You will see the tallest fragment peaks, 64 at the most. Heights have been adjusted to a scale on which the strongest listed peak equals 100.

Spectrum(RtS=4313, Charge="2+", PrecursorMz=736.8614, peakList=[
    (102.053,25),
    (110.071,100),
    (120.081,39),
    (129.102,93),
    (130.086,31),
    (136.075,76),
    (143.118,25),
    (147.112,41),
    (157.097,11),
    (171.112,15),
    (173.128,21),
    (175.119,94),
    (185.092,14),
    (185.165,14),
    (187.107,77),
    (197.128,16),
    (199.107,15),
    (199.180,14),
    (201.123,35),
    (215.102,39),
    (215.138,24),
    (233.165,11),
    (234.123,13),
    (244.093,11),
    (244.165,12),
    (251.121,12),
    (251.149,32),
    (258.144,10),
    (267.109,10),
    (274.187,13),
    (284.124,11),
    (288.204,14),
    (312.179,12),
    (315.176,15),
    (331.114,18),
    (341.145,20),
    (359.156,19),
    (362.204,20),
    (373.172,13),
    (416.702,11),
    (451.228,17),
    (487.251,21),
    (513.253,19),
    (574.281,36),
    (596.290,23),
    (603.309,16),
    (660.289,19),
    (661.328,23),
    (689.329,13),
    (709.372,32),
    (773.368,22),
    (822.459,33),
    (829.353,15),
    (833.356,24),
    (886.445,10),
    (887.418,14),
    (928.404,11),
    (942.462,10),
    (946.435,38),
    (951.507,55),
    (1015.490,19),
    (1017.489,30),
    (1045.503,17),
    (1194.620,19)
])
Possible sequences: {"DVSGVELLM(+15.99)NSHR": "secure"}
Mods: oxidation on M9; Molecular formula: C60H101N19O22S; Theoretical neutral mass: 1471.7089 Da; Matched intensity: 38%; From protein: Spectrin beta chain (A0A3Q0KNV9); Protein's organism: Schistosoma mansoni
Annotated peaks: 175.119 [y1 +R] | 312.179 [y2 +H] | 513.253 [y4 +NS] | 660.289 [y5 +M(+15.99)] | 773.368 [y6 +L] | 886.445 [y7 +L] | 1015.490 [y8 +E] | 215.102 [b2 +DV] | 359.156 [b4 +SG] | 596.290 [y5-CH4SO] | 709.372 [y6-CH4SO] | 822.459 [y7-CH4SO] | 1194.620 [y11-CH4SO] | 284.124 [b3-H2O] | 341.145 [b4-H2O] | 942.462 [b9-H2O] | 187.107 [a2] | 373.172 [int SGVE] | 102.053 [imm. E] | 110.071 [imm. H]

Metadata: The sample is from Schistosoma mansoni. Sample conditions: material: male posterior third (back end); time: adult, 45 days after mouse infection; sex: male. Protein cleavage by trypsin.